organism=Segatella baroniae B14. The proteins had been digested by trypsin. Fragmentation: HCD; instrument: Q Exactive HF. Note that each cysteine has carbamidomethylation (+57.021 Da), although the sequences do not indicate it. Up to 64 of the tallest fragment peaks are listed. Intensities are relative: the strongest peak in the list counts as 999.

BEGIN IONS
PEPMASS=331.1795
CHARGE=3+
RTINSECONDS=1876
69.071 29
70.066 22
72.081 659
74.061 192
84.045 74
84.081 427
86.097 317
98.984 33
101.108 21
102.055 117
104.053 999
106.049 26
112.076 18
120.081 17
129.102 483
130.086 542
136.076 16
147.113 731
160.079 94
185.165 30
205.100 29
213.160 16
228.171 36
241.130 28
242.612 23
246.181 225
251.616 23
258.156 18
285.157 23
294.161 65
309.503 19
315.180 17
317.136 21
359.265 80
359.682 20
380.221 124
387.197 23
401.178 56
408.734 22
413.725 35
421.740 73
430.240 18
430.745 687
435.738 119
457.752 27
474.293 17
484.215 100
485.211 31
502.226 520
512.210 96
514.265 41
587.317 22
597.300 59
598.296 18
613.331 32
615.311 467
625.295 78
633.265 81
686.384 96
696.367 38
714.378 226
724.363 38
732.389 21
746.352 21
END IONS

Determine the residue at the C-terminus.
Lysine, written K.

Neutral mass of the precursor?
(m/z − 1.00728) × 3 = 990.517 Da.

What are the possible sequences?
MTREDIVK (prob. 99%)

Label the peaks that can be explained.
Imm-V (72.08); y1^2 (74.06); Imm-E-H2O (84.05); Imm-K-NH3 (84.08); Imm-L/I (86.10); Imm-K (101.11); Imm-E (102.06); Imm-M (104.05); y1-H2O (129.10); y1-NH3 (130.09); y1 (147.11); int IV-CO (185.17); a2 (205.10); int IV (213.16); y2-H2O (228.17); y2 (246.18); int TR (258.16); b5^2 (317.14); y3 (359.27); y6^2 (380.22); int TRE (387.20); int RED (401.18); y7-H2O^2 (421.74); y7^2 (430.75); y4 (474.29); int TRED (502.23); int REDI (514.27); b5 (633.27); b6 (746.35)

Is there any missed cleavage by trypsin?
1 in total, after R3.

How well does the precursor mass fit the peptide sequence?
Referenced to the computed m/z of 331.1795, the error is -0.1 ppm.

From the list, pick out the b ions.
b5 and b6.

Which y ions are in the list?
y1, y2, y3, y4, y6 and y7.